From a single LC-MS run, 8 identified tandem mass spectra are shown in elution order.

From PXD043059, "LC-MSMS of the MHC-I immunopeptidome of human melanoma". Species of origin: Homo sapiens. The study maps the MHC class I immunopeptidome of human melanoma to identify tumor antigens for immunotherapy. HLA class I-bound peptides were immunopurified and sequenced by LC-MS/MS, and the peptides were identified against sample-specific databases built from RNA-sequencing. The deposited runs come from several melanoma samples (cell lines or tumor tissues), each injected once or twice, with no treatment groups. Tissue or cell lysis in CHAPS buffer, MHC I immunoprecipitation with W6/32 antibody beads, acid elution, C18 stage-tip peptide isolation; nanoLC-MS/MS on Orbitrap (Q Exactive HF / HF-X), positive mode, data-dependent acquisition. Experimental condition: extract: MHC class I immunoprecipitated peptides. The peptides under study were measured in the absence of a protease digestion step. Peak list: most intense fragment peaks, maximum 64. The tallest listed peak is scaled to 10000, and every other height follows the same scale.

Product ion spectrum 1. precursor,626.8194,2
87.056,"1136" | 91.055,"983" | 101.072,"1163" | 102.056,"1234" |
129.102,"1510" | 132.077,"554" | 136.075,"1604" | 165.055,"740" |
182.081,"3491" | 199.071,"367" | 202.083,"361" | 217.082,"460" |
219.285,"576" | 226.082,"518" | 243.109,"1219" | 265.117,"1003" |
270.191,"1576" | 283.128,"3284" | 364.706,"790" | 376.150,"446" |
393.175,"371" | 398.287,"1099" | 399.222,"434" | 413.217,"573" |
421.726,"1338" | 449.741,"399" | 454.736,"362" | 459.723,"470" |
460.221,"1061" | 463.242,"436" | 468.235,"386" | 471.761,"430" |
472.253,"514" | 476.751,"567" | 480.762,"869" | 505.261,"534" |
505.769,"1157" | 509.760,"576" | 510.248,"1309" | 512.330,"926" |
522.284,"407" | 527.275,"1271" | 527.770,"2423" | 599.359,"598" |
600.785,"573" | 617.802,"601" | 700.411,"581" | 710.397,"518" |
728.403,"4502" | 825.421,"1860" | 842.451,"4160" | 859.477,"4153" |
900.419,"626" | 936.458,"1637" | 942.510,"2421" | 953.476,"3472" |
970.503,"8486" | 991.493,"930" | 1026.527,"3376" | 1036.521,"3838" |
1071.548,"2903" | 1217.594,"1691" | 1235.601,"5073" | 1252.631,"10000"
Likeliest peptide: RLKNSENQTY (confidence 0.99)
Modified residues: none
Calculated monoisotopic mass: 1251.6208 Da
Precursor error: +2.8 ppm
From protein: DNA repair and recombination protein RAD54-like (RAD54L, Q92698)
Labelled peaks:
87.056,"1136" <immonium N> | 91.055,"983" <?> | 101.072,"1163" <immonium Q> | 102.056,"1234" <immonium E> |
129.102,"1510" <?> | 132.077,"554" <?> | 136.075,"1604" <immonium Y> | 165.055,"740" <?> |
182.081,"3491" <y1> | 199.071,"367" <int. SE-H2O> | 202.083,"361" <int. NS> | 217.082,"460" <int. SE> |
219.285,"576" <?> | 226.082,"518" <?> | 243.109,"1219" <int. NQ> | 265.117,"1003" <y2-H2O> |
270.191,"1576" <b2> | 283.128,"3284" <y2> | 364.706,"790" <b6++> | 376.150,"446" <?> |
393.175,"371" <y3-H2O> | 398.287,"1099" <b3> | 399.222,"434" <?> | 413.217,"573" <b7-NH3++> |
421.726,"1338" <b7++> | 449.741,"399" <?> | 454.736,"362" <?> | 459.723,"470" <?> |
460.221,"1061" <?> | 463.242,"436" <?> | 468.235,"386" <?> | 471.761,"430" <?> |
472.253,"514" <?> | 476.751,"567" <b8-H2O++> | 480.762,"869" <?> | 505.261,"534" <?> |
505.769,"1157" <?> | 509.760,"576" <?> | 510.248,"1309" <?> | 512.330,"926" <b4> |
522.284,"407" <?> | 527.275,"1271" <b9-H2O++> | 527.770,"2423" <b9-NH3++> | 599.359,"598" <b5> |
600.785,"573" <?> | 617.802,"601" <?> | 700.411,"581" <a6> | 710.397,"518" <b6-H2O> |
728.403,"4502" <b6> | 825.421,"1860" <b7-NH3> | 842.451,"4160" <b7> | 859.477,"4153" <?> |
900.419,"626" <?> | 936.458,"1637" <?> | 942.510,"2421" <a8> | 953.476,"3472" <b8-NH3> |
970.503,"8486" <b8> | 991.493,"930" <?> | 1026.527,"3376" <?> | 1036.521,"3838" <?> |
1071.548,"2903" <b9> | 1217.594,"1691" <?> | 1235.601,"5073" <?> | 1252.631,"10000" <p>

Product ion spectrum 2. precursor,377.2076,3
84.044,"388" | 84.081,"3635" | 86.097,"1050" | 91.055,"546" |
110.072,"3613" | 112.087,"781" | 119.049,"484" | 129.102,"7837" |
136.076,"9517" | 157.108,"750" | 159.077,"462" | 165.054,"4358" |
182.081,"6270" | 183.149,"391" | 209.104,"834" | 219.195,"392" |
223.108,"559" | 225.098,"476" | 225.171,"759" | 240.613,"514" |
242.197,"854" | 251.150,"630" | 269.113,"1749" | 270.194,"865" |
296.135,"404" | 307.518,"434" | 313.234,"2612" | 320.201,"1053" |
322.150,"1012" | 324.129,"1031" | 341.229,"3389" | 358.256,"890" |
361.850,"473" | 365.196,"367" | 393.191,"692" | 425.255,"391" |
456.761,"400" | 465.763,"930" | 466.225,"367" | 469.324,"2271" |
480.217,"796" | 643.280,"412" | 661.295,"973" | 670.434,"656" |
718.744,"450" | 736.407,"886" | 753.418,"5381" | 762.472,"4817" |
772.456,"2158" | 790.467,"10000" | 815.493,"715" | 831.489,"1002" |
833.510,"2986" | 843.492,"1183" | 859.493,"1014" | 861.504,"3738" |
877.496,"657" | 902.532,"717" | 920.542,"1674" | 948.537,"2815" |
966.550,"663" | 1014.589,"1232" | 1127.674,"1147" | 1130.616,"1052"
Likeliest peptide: RIAKPSHASY (confidence 0.99)
Modified residues: none
Calculated monoisotopic mass: 1128.6040 Da
Precursor error: -2.7 ppm
From protein: Ras-associated and pleckstrin homology domains-containing protein 1 (RAPH1, Q70E73)
Labelled peaks:
84.044,"388" <?> | 84.081,"3635" <immonium K-NH3> | 86.097,"1050" <immonium L/I> | 91.055,"546" <?> |
110.072,"3613" <immonium H> | 112.087,"781" <immonium R-NH3> | 119.049,"484" <?> | 129.102,"7837" <?> |
136.076,"9517" <immonium Y> | 157.108,"750" <?> | 159.077,"462" <int. AS> | 165.054,"4358" <?> |
182.081,"6270" <y1> | 183.149,"391" <?> | 209.104,"834" <int. HA> | 219.195,"392" <?> |
223.108,"559" <?> | 225.098,"476" <int. SH> | 225.171,"759" <?> | 240.613,"514" <?> |
242.197,"854" <a2> | 251.150,"630" <?> | 269.113,"1749" <y2> | 270.194,"865" <b2> |
296.135,"404" <int. SHA> | 307.518,"434" <?> | 313.234,"2612" <a3> | 320.201,"1053" <?> |
322.150,"1012" <int. PSH> | 324.129,"1031" <?> | 341.229,"3389" <b3> | 358.256,"890" <?> |
361.850,"473" <?> | 365.196,"367" <?> | 393.191,"692" <?> | 425.255,"391" <?> |
456.761,"400" <?> | 465.763,"930" <b9-H2O++> | 466.225,"367" <?> | 469.324,"2271" <b4> |
480.217,"796" <int. PSHAS> | 643.280,"412" <y6-H2O> | 661.295,"973" <y6> | 670.434,"656" <?> |
718.744,"450" <?> | 736.407,"886" <?> | 753.418,"5381" <?> | 762.472,"4817" <a7> |
772.456,"2158" <b7-H2O> | 790.467,"10000" <b7> | 815.493,"715" <?> | 831.489,"1002" <?> |
833.510,"2986" <a8> | 843.492,"1183" <b8-H2O> | 859.493,"1014" <?> | 861.504,"3738" <b8> |
877.496,"657" <?> | 902.532,"717" <?> | 920.542,"1674" <a9> | 948.537,"2815" <b9> |
966.550,"663" <?> | 1014.589,"1232" <?> | 1127.674,"1147" <?> | 1130.616,"1052" <?>

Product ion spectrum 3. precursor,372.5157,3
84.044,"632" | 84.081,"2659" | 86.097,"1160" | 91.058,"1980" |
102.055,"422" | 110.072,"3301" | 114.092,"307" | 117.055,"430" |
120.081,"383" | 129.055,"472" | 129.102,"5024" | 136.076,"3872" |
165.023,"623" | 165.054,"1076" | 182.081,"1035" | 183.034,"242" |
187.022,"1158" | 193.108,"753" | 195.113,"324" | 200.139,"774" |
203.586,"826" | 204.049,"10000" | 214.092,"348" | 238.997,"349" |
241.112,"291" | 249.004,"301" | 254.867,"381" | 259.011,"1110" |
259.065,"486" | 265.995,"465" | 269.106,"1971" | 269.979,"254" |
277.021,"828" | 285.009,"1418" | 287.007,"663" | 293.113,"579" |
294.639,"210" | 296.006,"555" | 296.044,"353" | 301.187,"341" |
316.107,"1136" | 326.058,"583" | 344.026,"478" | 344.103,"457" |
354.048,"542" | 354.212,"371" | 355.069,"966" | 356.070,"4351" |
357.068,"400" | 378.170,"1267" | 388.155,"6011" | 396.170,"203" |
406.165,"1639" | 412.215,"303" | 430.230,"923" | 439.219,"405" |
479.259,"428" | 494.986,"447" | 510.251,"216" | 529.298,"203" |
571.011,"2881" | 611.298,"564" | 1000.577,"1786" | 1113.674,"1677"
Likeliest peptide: HMHVTAKEY (confidence 0.99)
Modified residues: none
Calculated monoisotopic mass: 1114.5230 Da
Precursor error: +2.1 ppm
From protein: Translation initiation factor eIF2B subunit epsilon (EIF2B5, Q13144)
Labelled peaks:
84.044,"632" <immonium E-H2O> | 84.081,"2659" <immonium K-NH3> | 86.097,"1160" <?> | 91.058,"1980" <?> |
102.055,"422" <immonium E> | 110.072,"3301" <immonium H> | 114.092,"307" <?> | 117.055,"430" <?> |
120.081,"383" <?> | 129.055,"472" <?> | 129.102,"5024" <?> | 136.076,"3872" <immonium Y> |
165.023,"623" <?> | 165.054,"1076" <?> | 182.081,"1035" <y1> | 183.034,"242" <?> |
187.022,"1158" <?> | 193.108,"753" <?> | 195.113,"324" <?> | 200.139,"774" <?> |
203.586,"826" <b3++> | 204.049,"10000" <?> | 214.092,"348" <?> | 238.997,"349" <?> |
241.112,"291" <a2> | 249.004,"301" <?> | 254.867,"381" <?> | 259.011,"1110" <?> |
259.065,"486" <?> | 265.995,"465" <?> | 269.106,"1971" <b2> | 269.979,"254" <?> |
277.021,"828" <?> | 285.009,"1418" <?> | 287.007,"663" <?> | 293.113,"579" <y2-H2O> |
294.639,"210" <b5-H2O++> | 296.006,"555" <?> | 296.044,"353" <?> | 301.187,"341" <int. TAK> |
316.107,"1136" <?> | 326.058,"583" <?> | 344.026,"478" <?> | 344.103,"457" <?> |
354.048,"542" <?> | 354.212,"371" <?> | 355.069,"966" <?> | 356.070,"4351" <?> |
357.068,"400" <?> | 378.170,"1267" <a3> | 388.155,"6011" <b3-H2O> | 396.170,"203" <?> |
406.165,"1639" <b3> | 412.215,"303" <?> | 430.230,"923" <int. TAKE> | 439.219,"405" <y3> |
479.259,"428" <?> | 494.986,"447" <?> | 510.251,"216" <y4> | 529.298,"203" <?> |
571.011,"2881" <?> | 611.298,"564" <y5> | 1000.577,"1786" <?> | 1113.674,"1677" <?>

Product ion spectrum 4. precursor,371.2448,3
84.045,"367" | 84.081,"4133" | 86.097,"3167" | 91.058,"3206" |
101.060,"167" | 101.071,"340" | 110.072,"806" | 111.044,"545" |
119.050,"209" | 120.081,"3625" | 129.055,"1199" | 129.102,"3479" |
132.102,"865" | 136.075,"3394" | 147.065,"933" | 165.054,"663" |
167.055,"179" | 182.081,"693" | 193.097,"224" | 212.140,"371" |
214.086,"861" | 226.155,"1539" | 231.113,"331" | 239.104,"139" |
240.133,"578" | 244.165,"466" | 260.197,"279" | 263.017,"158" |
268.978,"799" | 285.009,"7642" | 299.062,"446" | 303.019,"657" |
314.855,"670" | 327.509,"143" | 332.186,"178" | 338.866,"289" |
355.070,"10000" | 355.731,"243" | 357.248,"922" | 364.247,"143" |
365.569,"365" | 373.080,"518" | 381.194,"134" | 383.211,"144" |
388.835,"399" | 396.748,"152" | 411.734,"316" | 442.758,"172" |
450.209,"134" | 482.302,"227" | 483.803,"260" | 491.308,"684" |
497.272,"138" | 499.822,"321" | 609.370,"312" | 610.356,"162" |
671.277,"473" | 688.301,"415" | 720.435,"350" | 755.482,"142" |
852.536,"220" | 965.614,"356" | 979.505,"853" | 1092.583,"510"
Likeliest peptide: KQKEKIPKL (confidence 0.90)
Modified residues: none
Calculated monoisotopic mass: 1110.7125 Da
Precursor error: +0.1 ppm
From protein: DNA polymerase zeta catalytic subunit (REV3L, O60673)
Labelled peaks:
84.045,"367" <immonium E-H2O> | 84.081,"4133" <immonium K-NH3> | 86.097,"3167" <immonium L/I> | 91.058,"3206" <?> |
101.060,"167" <?> | 101.071,"340" <immonium Q> | 110.072,"806" <?> | 111.044,"545" <?> |
119.050,"209" <?> | 120.081,"3625" <b2-H2O++> | 129.055,"1199" <?> | 129.102,"3479" <?> |
132.102,"865" <y1> | 136.075,"3394" <?> | 147.065,"933" <?> | 165.054,"663" <?> |
167.055,"179" <?> | 182.081,"693" <?> | 193.097,"224" <?> | 212.140,"371" <?> |
214.086,"861" <?> | 226.155,"1539" <?> | 231.113,"331" <?> | 239.104,"139" <?> |
240.133,"578" <b2-NH3> | 244.165,"466" <?> | 260.197,"279" <y2> | 263.017,"158" <?> |
268.978,"799" <?> | 285.009,"7642" <?> | 299.062,"446" <?> | 303.019,"657" <?> |
314.855,"670" <?> | 327.509,"143" <?> | 332.186,"178" <?> | 338.866,"289" <?> |
355.070,"10000" <?> | 355.731,"243" <y6-NH3++> | 357.248,"922" <y3> | 364.247,"143" <?> |
365.569,"365" <p-NH3+++> | 373.080,"518" <?> | 381.194,"134" <?> | 383.211,"144" <?> |
388.835,"399" <?> | 396.748,"152" <?> | 411.734,"316" <?> | 442.758,"172" <?> |
450.209,"134" <?> | 482.302,"227" <b8-NH3++> | 483.803,"260" <y8-NH3++> | 491.308,"684" <?> |
497.272,"138" <b4-NH3> | 499.822,"321" <?> | 609.370,"312" <?> | 610.356,"162" <?> |
671.277,"473" <?> | 688.301,"415" <?> | 720.435,"350" <?> | 755.482,"142" <b6> |
852.536,"220" <b7> | 965.614,"356" <y8-H2O> | 979.505,"853" <?> | 1092.583,"510" <?>

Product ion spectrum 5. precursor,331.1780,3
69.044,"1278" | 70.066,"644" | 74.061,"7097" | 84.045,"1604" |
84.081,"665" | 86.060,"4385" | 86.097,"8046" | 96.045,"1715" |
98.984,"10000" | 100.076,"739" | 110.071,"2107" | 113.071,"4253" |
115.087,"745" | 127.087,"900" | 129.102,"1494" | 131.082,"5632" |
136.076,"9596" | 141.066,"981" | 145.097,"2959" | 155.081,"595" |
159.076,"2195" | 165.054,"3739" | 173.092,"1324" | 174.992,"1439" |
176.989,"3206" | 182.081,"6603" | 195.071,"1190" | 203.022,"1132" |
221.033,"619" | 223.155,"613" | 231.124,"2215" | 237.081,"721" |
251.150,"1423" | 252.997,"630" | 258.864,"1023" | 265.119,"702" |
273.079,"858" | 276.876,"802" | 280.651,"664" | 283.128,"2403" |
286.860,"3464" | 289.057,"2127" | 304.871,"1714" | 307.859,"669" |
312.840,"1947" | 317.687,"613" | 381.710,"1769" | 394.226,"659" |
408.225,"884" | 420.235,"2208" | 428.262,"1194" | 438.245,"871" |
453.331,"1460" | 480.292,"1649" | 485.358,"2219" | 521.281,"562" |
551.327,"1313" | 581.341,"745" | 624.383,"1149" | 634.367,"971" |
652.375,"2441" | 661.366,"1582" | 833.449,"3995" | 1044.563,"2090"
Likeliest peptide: GTATKHLTY (confidence 0.99)
Modified residues: none
Calculated monoisotopic mass: 990.5134 Da
Precursor error: -1.3 ppm
From protein: DNA topoisomerase 2-beta (TOP2B, Q02880)
Labelled peaks:
69.044,"1278" <?> | 70.066,"644" <?> | 74.061,"7097" <immonium T> | 84.045,"1604" <?> |
84.081,"665" <immonium K-NH3> | 86.060,"4385" <?> | 86.097,"8046" <immonium L/I> | 96.045,"1715" <?> |
98.984,"10000" <?> | 100.076,"739" <?> | 110.071,"2107" <immonium H> | 113.071,"4253" <?> |
115.087,"745" <?> | 127.087,"900" <?> | 129.102,"1494" <?> | 131.082,"5632" <a2> |
136.076,"9596" <immonium Y> | 141.066,"981" <b2-H2O> | 145.097,"2959" <?> | 155.081,"595" <?> |
159.076,"2195" <b2> | 165.054,"3739" <?> | 173.092,"1324" <?> | 174.992,"1439" <?> |
176.989,"3206" <?> | 182.081,"6603" <y1> | 195.071,"1190" <?> | 203.022,"1132" <?> |
221.033,"619" <?> | 223.155,"613" <?> | 231.124,"2215" <?> | 237.081,"721" <?> |
251.150,"1423" <?> | 252.997,"630" <?> | 258.864,"1023" <?> | 265.119,"702" <y2-H2O> |
273.079,"858" <?> | 276.876,"802" <?> | 280.651,"664" <?> | 283.128,"2403" <y2> |
286.860,"3464" <?> | 289.057,"2127" <?> | 304.871,"1714" <?> | 307.859,"669" <?> |
312.840,"1947" <?> | 317.687,"613" <?> | 381.710,"1769" <y6++> | 394.226,"659" <?> |
408.225,"884" <y7-H2O++> | 420.235,"2208" <?> | 428.262,"1194" <?> | 438.245,"871" <int. ATKH> |
453.331,"1460" <?> | 480.292,"1649" <int. TKHL> | 485.358,"2219" <?> | 521.281,"562" <?> |
551.327,"1313" <?> | 581.341,"745" <?> | 624.383,"1149" <?> | 634.367,"971" <?> |
652.375,"2441" <?> | 661.366,"1582" <y5> | 833.449,"3995" <y7> | 1044.563,"2090" <?>

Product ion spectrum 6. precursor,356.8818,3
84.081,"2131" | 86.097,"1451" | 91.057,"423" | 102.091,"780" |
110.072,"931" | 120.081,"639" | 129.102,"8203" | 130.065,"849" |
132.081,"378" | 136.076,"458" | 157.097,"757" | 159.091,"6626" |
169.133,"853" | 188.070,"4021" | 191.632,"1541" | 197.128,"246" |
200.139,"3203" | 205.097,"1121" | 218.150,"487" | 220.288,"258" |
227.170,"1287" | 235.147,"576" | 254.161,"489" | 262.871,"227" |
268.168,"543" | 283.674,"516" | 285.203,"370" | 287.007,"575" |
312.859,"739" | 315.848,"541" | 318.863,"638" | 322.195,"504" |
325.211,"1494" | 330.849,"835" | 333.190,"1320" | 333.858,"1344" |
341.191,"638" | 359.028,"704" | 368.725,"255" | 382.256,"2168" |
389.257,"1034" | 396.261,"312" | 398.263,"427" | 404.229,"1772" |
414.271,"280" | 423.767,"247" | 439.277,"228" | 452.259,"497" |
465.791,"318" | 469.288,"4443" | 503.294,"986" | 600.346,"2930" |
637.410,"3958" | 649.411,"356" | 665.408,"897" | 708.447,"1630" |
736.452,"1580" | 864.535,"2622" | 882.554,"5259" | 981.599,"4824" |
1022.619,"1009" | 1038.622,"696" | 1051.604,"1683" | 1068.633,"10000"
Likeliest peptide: SPRKPVAKW (confidence 0.99)
Modified residues: none
Calculated monoisotopic mass: 1067.6240 Da
Precursor error: -0.4 ppm
From protein: Synaptotagmin-11 (SYT11, Q9BT88)
Labelled peaks:
84.081,"2131" <immonium K-NH3> | 86.097,"1451" <?> | 91.057,"423" <?> | 102.091,"780" <?> |
110.072,"931" <?> | 120.081,"639" <?> | 129.102,"8203" <?> | 130.065,"849" <?> |
132.081,"378" <?> | 136.076,"458" <?> | 157.097,"757" <a2> | 159.091,"6626" <immonium W> |
169.133,"853" <?> | 188.070,"4021" <?> | 191.632,"1541" <?> | 197.128,"246" <?> |
200.139,"3203" <?> | 205.097,"1121" <y1> | 218.150,"487" <?> | 220.288,"258" <?> |
227.170,"1287" <?> | 235.147,"576" <b4++> | 254.161,"489" <?> | 262.871,"227" <?> |
268.168,"543" <?> | 283.674,"516" <b5++> | 285.203,"370" <?> | 287.007,"575" <?> |
312.859,"739" <?> | 315.848,"541" <?> | 318.863,"638" <?> | 322.195,"504" <?> |
325.211,"1494" <?> | 330.849,"835" <?> | 333.190,"1320" <y2> | 333.858,"1344" <?> |
341.191,"638" <b3> | 359.028,"704" <?> | 368.725,"255" <b7++> | 382.256,"2168" <int. PRK> |
389.257,"1034" <?> | 396.261,"312" <int. KPVA> | 398.263,"427" <?> | 404.229,"1772" <y3> |
414.271,"280" <?> | 423.767,"247" <b8-H2O++> | 439.277,"228" <?> | 452.259,"497" <b4-NH3> |
465.791,"318" <?> | 469.288,"4443" <b4> | 503.294,"986" <y4> | 600.346,"2930" <y5> |
637.410,"3958" <a6> | 649.411,"356" <int. PRKPVA> | 665.408,"897" <b6> | 708.447,"1630" <a7> |
736.452,"1580" <b7> | 864.535,"2622" <b8> | 882.554,"5259" <?> | 981.599,"4824" <y8> |
1022.619,"1009" <?> | 1038.622,"696" <?> | 1051.604,"1683" <?> | 1068.633,"10000" <p>

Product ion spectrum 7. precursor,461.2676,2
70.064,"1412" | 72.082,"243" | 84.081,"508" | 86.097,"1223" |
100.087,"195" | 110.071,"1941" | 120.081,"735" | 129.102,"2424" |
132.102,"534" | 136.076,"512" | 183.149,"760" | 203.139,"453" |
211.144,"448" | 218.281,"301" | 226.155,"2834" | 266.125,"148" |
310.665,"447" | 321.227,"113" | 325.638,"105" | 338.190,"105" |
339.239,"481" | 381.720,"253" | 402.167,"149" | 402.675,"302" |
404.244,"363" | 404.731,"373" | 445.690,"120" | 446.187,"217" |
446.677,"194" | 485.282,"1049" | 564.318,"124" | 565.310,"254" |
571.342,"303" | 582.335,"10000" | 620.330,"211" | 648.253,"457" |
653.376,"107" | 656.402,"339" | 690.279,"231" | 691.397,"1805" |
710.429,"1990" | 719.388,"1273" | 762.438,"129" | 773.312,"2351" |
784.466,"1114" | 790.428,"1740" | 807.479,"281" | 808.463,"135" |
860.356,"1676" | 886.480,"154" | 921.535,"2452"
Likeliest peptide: HQRPTVAL (confidence 0.95)
Modified residues: none
Calculated monoisotopic mass: 920.5192 Da
Precursor error: +1.6 ppm
From protein: Enhancer of mRNA-decapping protein 3 (EDC3, Q96F86)
Labelled peaks:
70.064,"1412" <immonium P> | 72.082,"243" <immonium V> | 84.081,"508" <?> | 86.097,"1223" <immonium L/I> |
100.087,"195" <?> | 110.071,"1941" <immonium H> | 120.081,"735" <?> | 129.102,"2424" <?> |
132.102,"534" <y1> | 136.076,"512" <?> | 183.149,"760" <?> | 203.139,"453" <y2> |
211.144,"448" <?> | 218.281,"301" <?> | 226.155,"2834" <?> | 266.125,"148" <b2> |
310.665,"447" <b5++> | 321.227,"113" <?> | 325.638,"105" <?> | 338.190,"105" <?> |
339.239,"481" <?> | 381.720,"253" <?> | 402.167,"149" <?> | 402.675,"302" <?> |
404.244,"363" <?> | 404.731,"373" <?> | 445.690,"120" <?> | 446.187,"217" <?> |
446.677,"194" <?> | 485.282,"1049" <?> | 564.318,"124" <?> | 565.310,"254" <?> |
571.342,"303" <?> | 582.335,"10000" <?> | 620.330,"211" <b5> | 648.253,"457" <?> |
653.376,"107" <?> | 656.402,"339" <y6> | 690.279,"231" <?> | 691.397,"1805" <a6> |
710.429,"1990" <?> | 719.388,"1273" <b6> | 762.438,"129" <a7> | 773.312,"2351" <?> |
784.466,"1114" <y7> | 790.428,"1740" <b7> | 807.479,"281" <?> | 808.463,"135" <?> |
860.356,"1676" <?> | 886.480,"154" <?> | 921.535,"2452" <?>

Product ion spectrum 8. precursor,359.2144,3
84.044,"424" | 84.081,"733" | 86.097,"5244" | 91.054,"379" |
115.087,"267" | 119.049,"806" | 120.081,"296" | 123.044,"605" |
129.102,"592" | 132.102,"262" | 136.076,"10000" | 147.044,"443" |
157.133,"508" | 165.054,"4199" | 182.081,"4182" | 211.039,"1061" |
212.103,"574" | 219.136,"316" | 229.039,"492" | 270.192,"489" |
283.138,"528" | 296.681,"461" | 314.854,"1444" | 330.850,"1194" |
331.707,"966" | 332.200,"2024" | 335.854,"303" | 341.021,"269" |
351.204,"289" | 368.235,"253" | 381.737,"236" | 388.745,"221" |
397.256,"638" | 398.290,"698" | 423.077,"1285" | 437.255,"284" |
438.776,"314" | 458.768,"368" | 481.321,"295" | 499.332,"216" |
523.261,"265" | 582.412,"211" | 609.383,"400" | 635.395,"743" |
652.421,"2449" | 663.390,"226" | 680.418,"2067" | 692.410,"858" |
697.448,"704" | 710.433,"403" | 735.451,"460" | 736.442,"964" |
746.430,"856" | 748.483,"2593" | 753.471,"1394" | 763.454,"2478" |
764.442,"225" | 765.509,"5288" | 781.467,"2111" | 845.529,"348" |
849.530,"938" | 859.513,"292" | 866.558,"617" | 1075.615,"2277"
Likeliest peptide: RIKPNAITY (confidence 0.99)
Modified residues: none
Calculated monoisotopic mass: 1074.6186 Da
Precursor error: +2.6 ppm
From protein: DENN domain-containing protein 4C (DENND4C, Q5VZ89)
Labelled peaks:
84.044,"424" <?> | 84.081,"733" <immonium K-NH3> | 86.097,"5244" <immonium L/I> | 91.054,"379" <?> |
115.087,"267" <?> | 119.049,"806" <?> | 120.081,"296" <?> | 123.044,"605" <?> |
129.102,"592" <?> | 132.102,"262" <?> | 136.076,"10000" <immonium Y> | 147.044,"443" <?> |
157.133,"508" <?> | 165.054,"4199" <?> | 182.081,"4182" <y1> | 211.039,"1061" <?> |
212.103,"574" <?> | 219.136,"316" <?> | 229.039,"492" <?> | 270.192,"489" <b2> |
283.138,"528" <int. PNA> | 296.681,"461" <b5-NH3++> | 314.854,"1444" <?> | 330.850,"1194" <?> |
331.707,"966" <b6-H2O++> | 332.200,"2024" <b6-NH3++> | 335.854,"303" <?> | 341.021,"269" <?> |
351.204,"289" <?> | 368.235,"253" <?> | 381.737,"236" <?> | 388.745,"221" <b7-NH3++> |
397.256,"638" <b7++> | 398.290,"698" <b3> | 423.077,"1285" <?> | 437.255,"284" <?> |
438.776,"314" <b8-H2O++> | 458.768,"368" <?> | 481.321,"295" <?> | 499.332,"216" <?> |
523.261,"265" <?> | 582.412,"211" <?> | 609.383,"400" <b5> | 635.395,"743" <?> |
652.421,"2449" <a6> | 663.390,"226" <b6-NH3> | 680.418,"2067" <b6> | 692.410,"858" <?> |
697.448,"704" <?> | 710.433,"403" <?> | 735.451,"460" <?> | 736.442,"964" <?> |
746.430,"856" <?> | 748.483,"2593" <?> | 753.471,"1394" <?> | 763.454,"2478" <?> |
764.442,"225" <?> | 765.509,"5288" <?> | 781.467,"2111" <?> | 845.529,"348" <?> |
849.530,"938" <?> | 859.513,"292" <?> | 866.558,"617" <?> | 1075.615,"2277" <?>